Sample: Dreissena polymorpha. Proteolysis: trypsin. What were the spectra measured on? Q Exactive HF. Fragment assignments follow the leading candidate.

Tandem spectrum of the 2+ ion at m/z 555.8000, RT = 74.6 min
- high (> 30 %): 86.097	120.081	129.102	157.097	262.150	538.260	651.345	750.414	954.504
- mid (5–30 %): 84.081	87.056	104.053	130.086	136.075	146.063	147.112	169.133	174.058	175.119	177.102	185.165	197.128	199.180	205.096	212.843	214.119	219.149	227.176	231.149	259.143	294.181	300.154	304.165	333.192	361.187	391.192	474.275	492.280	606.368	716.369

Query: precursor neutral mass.
It is 1109.585 Da, since (m/z − 1.00728) × 2 gives that value.

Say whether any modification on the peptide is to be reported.
Negative.

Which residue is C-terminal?
Arginine, symbol R.

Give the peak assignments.
175.119 y1 +R, 262.150 y2 +S, 391.192 y3 +E, 538.260 y4 +F, 651.345 y5 +L, 750.414 y6 +V, 954.504 y8 +GF, 157.097 b2 +GV, 214.119 b3 +G, 361.187 b4 +F, 129.102 a2, 333.192 a4, 177.102 int(GF-CO), 205.096 int(GF), 304.165 int(VGF), 86.097 imm(L/I), 120.081 imm(F)

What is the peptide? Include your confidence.
  GVGFVLFESR	0.99